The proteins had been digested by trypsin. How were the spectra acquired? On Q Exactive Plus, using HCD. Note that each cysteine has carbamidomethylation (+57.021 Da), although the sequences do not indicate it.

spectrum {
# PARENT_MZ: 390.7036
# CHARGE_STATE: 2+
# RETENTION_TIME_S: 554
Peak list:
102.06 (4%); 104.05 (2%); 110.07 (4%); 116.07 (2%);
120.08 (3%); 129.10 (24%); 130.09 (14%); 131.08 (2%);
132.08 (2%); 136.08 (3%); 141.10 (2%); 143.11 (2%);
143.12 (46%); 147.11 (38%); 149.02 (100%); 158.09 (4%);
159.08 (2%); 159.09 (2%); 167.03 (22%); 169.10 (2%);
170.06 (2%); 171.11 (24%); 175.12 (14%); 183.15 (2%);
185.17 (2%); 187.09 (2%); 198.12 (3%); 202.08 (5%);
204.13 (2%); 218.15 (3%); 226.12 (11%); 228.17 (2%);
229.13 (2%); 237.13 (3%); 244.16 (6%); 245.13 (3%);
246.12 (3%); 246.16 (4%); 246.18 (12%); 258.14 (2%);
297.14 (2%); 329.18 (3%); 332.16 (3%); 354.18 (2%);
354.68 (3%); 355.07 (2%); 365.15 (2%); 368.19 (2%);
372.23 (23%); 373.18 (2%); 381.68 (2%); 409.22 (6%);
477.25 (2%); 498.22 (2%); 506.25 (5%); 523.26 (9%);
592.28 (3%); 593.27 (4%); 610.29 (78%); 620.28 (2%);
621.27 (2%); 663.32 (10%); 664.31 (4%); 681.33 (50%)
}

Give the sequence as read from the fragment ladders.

The precursor at m/z 390.7036, charge 2+, has a neutral mass of 779.393 Da.

y series, C-terminal residue first, counted from water plus a proton (19.018):
y1 175.12: +156.10 = R
y2 246.16: +71.04 = A
y3 409.22: +163.06 = Y
y4 523.26: +114.04 = N
y5 610.29: +87.03 = S
y6 681.33: +71.04 = A
Step from the final y ion to the whole peptide (MH+): 99.07 = V

b series read N-terminus first; origin at a proton (1.007):
b2 171.11: +170.10 = a gap, perhaps A + V, or G + L/I
b3 258.14: +87.03 = S

Peptide match VASNYAR; calc. mass 779.393 Da.

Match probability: 99%
Ions assigned: 131.08 AS-CO internal; 136.08 imm(Y); 143.12 a2; 158.09 y1-NH3; 159.08 AS internal; 171.11 b2; 175.12 y1; 202.08 SN internal; 229.13 y2-NH3; 246.16 y2; 258.14 b3; 297.14 y5-NH3^2; 332.16 y6-H2O^2; 354.18 b4-H2O; 365.15 SNY internal; 409.22 y3; 523.26 y4; 592.28 y5-H2O; 593.27 y5-NH3; 610.29 y5; 663.32 y6-H2O; 664.31 y6-NH3; 681.33 y6